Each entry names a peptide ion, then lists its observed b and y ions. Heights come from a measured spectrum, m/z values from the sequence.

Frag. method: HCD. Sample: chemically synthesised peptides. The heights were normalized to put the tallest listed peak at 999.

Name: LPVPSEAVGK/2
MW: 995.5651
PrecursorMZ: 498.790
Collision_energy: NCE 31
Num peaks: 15
147.113 73 y_1
204.134 50 y_2
211.144 381 b_2
303.203 26 y_3
310.213 129 b_3
344.187 195 y_7++
374.240 40 y_4
393.721 38 y_8++
442.248 182 y_9++
503.282 61 y_5
590.314 50 y_6
687.367 999 y_7
694.377 12 b_7
786.436 175 y_8
883.488 87 y_9

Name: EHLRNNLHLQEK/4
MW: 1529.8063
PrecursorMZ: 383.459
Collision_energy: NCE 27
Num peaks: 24
147.113 329 y_1
259.153 140 y_4++
267.109 149 b_2
276.155 226 y_2
327.682 117 y_5++
376.540 122 b_9+++
382.694 136 b_6++
384.548 441 y_9+++
404.214 229 y_3
419.227 72 b_10+++
422.242 999 y_10+++
439.236 133 b_7++
462.241 150 b_11+++
467.928 340 y_11+++
507.765 185 b_8++
517.298 509 y_4
564.307 119 b_9++
628.336 60 b_10++
632.860 27 y_10++
654.357 110 y_5
701.389 17 y_11++
764.380 68 b_6
767.441 26 y_6
877.464 106 b_7

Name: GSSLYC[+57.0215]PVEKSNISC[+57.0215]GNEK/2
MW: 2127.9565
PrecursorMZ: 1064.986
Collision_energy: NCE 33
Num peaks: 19
232.093 64 b_3
276.155 70 y_2
345.177 384 b_4
447.220 253 y_4
508.240 247 b_5
607.250 273 y_5
694.282 685 y_6
731.354 261 y_13++
807.367 77 y_7
811.369 523 y_14++
892.901 215 y_15++
921.409 208 y_8
993.435 108 b_9
1008.441 484 y_9
1136.536 412 y_10
1265.579 386 y_11
1435.689 71 b_13
1461.700 999 y_13
1621.731 265 y_14

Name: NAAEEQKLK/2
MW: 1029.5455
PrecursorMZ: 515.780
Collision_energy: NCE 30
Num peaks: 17
147.113 197 y_1
186.087 549 b_2
257.124 208 b_3
260.197 112 y_2
323.200 7 y_5++
386.167 44 b_4
387.721 34 y_6++
388.292 68 y_3
423.240 256 y_7++
458.759 279 y_8++
643.268 22 b_6
645.393 238 y_5
771.363 28 b_7
774.436 529 y_6
845.473 999 y_7
884.447 73 b_8
916.510 84 y_8

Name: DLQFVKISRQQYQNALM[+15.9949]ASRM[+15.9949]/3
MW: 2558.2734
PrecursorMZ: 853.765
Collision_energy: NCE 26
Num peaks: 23
166.053 175 y_1
229.118 216 b_2
357.177 766 b_3
480.223 92 y_4
504.245 500 b_4
603.314 319 b_5
627.259 133 y_5
672.375 152 b_11++
740.343 158 y_6
753.907 144 b_12++
814.885 108 y_13++
817.936 148 b_13++
858.401 499 y_14++
874.958 101 b_14++
910.476 221 b_15++
914.943 701 y_15++
967.018 102 b_16++
978.991 999 y_16++
1028.525 632 y_17++
1040.536 103 b_17++
1053.482 94 y_9
1102.059 551 y_18++
1166.089 132 y_19++

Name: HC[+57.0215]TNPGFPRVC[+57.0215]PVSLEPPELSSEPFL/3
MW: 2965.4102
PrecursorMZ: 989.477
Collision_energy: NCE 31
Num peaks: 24
279.170 205 y_2
298.097 143 b_2
376.223 999 y_3
399.145 19 b_3
505.266 31 y_4
513.187 104 b_4
663.795 39 b_11++
679.330 9 y_6
761.856 88 b_13++
792.414 19 y_7
805.372 59 b_14++
814.330 64 b_7
861.914 122 b_15++
926.435 906 b_16++
974.961 85 b_17++
1023.488 12 b_18++
1088.009 117 b_19++
1115.562 290 y_10
1144.551 92 b_20++
1179.096 49 y_21++
1188.067 61 b_21++
1231.583 28 b_22++
1296.104 332 b_23++
1851.863 41 b_16

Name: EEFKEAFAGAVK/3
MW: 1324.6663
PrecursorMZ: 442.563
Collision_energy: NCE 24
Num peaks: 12
147.113 286 y_1
223.142 140 y_5++
246.181 131 y_2
296.676 166 y_6++
317.218 70 y_3
374.240 850 y_4
445.277 999 y_5
460.764 128 y_9++
534.298 301 y_10++
592.345 318 y_6
663.382 80 y_7
792.425 112 y_8

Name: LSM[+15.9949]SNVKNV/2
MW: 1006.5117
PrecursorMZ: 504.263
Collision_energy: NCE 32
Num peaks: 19
118.086 236 y_1
201.123 586 b_2
232.129 569 y_2
348.159 111 b_3
360.224 999 y_3
388.702 27 b_7++
404.205 180 y_7++
435.191 66 b_4
445.724 115 b_8++
447.721 195 y_8++
459.293 234 y_4
549.234 143 b_5
573.336 216 y_5
648.302 333 b_6
660.367 721 y_6
776.397 81 b_7
807.403 508 y_7
890.440 115 b_8
894.435 837 y_8

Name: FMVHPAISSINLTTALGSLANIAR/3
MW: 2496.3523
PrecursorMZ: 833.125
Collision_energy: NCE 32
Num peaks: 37
175.119 74 y_1
246.156 56 y_2
279.116 33 b_2
359.240 31 y_3
378.185 11 b_3
398.712 4 b_7++
457.775 7 y_9++
473.283 120 y_4
485.744 16 b_9++
515.244 99 b_4
542.286 28 b_10++
544.320 265 y_5
599.308 204 b_11++
612.296 8 b_5
655.850 137 b_12++
657.404 114 y_6
706.374 56 b_13++
744.436 261 y_7
756.898 9 b_14++
792.416 16 b_15++
796.417 99 b_7
801.458 999 y_8
877.469 6 b_17++
883.449 35 b_8
914.542 382 y_9
970.482 79 b_9
985.579 173 y_10
1083.566 68 b_10
1086.627 152 y_11
1187.674 95 y_12
1197.609 180 b_11
1300.758 15 y_13
1310.693 60 b_12
1411.740 15 b_13
1414.801 9 y_14
1512.788 6 b_14
1583.825 9 b_15

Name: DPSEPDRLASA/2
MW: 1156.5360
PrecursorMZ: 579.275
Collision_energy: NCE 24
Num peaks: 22
177.087 181 y_2
213.087 109 b_2
248.124 24 y_3
300.119 128 b_3
361.208 10 y_4
365.198 109 y_7++
399.175 5 b_7++
429.162 310 b_4
455.717 37 b_8++
473.235 29 y_9++
491.235 142 b_9++
517.309 21 y_5
521.762 151 y_10++
534.751 167 b_10++
632.336 18 y_6
729.389 999 y_7
797.342 15 b_7
858.432 119 y_8
910.427 33 b_8
945.464 171 y_9
981.464 126 b_9
1068.496 6 b_10

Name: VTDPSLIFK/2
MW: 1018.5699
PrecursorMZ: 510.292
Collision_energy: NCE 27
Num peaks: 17
147.113 27 y_1
201.123 484 b_2
294.181 74 y_2
316.150 90 b_3
352.721 145 y_6++
407.265 45 y_3
410.234 63 y_7++
413.203 32 b_4
460.758 21 y_8++
520.349 16 y_4
607.381 46 y_5
613.319 7 b_6
704.434 962 y_6
726.403 9 b_7
819.461 999 y_7
873.472 3 b_8
920.509 489 y_8

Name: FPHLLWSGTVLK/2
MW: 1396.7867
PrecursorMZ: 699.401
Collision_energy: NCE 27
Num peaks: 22
147.113 44 y_1
245.128 28 b_2
260.197 54 y_2
359.265 9 y_3
382.187 59 b_3
460.313 5 y_4
495.271 40 b_4
517.334 13 y_5
569.806 4 b_10++
577.340 999 y_10++
604.366 42 y_6
608.355 42 b_5
625.866 130 y_11++
790.446 112 y_7
794.435 13 b_6
881.467 5 b_7
903.530 216 y_8
1016.614 113 y_9
1039.536 13 b_9
1138.604 29 b_10
1153.673 69 y_10
1251.688 23 b_11